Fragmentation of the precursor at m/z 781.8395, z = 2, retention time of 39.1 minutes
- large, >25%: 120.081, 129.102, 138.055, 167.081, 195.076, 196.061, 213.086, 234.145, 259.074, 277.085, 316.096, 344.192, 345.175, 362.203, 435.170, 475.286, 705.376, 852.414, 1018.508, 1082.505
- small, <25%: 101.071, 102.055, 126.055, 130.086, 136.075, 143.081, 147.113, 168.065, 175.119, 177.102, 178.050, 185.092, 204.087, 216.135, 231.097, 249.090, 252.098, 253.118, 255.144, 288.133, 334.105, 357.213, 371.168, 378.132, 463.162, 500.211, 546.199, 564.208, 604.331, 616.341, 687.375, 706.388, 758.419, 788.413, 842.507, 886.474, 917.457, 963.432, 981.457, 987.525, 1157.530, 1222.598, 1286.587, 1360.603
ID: EM(ox)GFTEM(ox)TEIQSK
Match probability: 99%
Elemental formula: C64H103N15O26S2
Theoretical neutral mass: 1561.6640 Da
Bonds covered: 11 of 12
Taxon: Drosophila melanogaster
Observed mass: 1561.664 Da
Residues the ladder does not order: E1-M2
Ions assigned:
imm(Q): 101.07
a_1: 102.06
imm(F): 120.08
y_1-H2O: 129.10
y_1-NH3: 130.09
y_1: 147.11
b_2-CH4SO: 213.09
y_2-H2O: 216.14
TE internal: 231.10
y_2: 234.15
a_2: 249.09
b_2-H2O: 259.07
b_2: 277.09
b_3-H2O: 316.10
b_3: 334.11
y_3-H2O: 344.19
y_3-NH3: 345.18
y_3: 362.20
TEM(ox) internal: 378.13
b_4-H2O: 463.16
y_4: 475.29
b_5-H2O: 564.21
y_5: 604.33
y_6: 705.38
y_7-CH4SO: 788.41
y_7: 852.41
y_8-CH4SO: 917.46
y_8: 981.46
y_9-CH4SO: 1018.51
y_9: 1082.51
y_11-CH4SO: 1222.60
y_11: 1286.59

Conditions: Species of origin: Drosophila melanogaster. Digestion was done with trypsin. Which instrument and fragmentation? Q Exactive and HCD.